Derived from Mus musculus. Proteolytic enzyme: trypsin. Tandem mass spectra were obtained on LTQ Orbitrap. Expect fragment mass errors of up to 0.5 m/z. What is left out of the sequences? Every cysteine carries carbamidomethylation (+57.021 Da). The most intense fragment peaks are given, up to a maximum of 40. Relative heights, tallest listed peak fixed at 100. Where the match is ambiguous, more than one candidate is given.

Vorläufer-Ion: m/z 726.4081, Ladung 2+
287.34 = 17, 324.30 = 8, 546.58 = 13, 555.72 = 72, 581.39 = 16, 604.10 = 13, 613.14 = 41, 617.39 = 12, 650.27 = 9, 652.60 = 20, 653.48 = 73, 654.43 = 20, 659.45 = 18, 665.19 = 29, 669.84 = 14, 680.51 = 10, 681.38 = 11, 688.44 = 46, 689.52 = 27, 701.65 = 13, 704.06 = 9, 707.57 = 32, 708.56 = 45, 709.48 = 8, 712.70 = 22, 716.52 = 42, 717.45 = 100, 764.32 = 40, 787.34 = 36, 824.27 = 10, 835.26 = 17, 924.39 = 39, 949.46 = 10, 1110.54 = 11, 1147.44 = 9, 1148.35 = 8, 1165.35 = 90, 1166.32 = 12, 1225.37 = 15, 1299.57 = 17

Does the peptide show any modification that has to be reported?
Yes, this peptide has a heavy SILAC label on K11 and a heavy SILAC label on K12.

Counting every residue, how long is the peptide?
It contains 12 residues.

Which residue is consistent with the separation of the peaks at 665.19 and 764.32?
The match is valine (V): gap 99.13, residue mass 99.07.

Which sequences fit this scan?
ILDWHVANTDK(+6)K(+6), probability 0.99

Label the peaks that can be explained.
  617.39 y(5)
  688.44 y(6)
  787.34 y(7)
  924.39 y(8)
  1110.54 y(9)
  555.72 y(9) 2+
  1225.37 y(10)
  613.14 y(10) 2+
  669.84 y(11) 2+
  665.19 b(5)
  764.32 b(6)
  835.26 b(7)
  949.46 b(8)
  1165.35 b(10)
  1299.57 b(11)
  650.27 b(11) 2+
  1147.44 b(10)-H2O
  717.45 precursor-H2O 2+
  689.52 y(6) isotope
  1166.32 b(10) isotope

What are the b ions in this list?
b5, b6, b7, b8, b10 and b11.

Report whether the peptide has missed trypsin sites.
Zero.

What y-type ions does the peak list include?
y5, y6, y7, y8, y9, y10 and y11.

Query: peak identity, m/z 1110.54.
It is y(9) at m/z 1110.54: the last 9 residues (WHVANTDKK), charge 1+.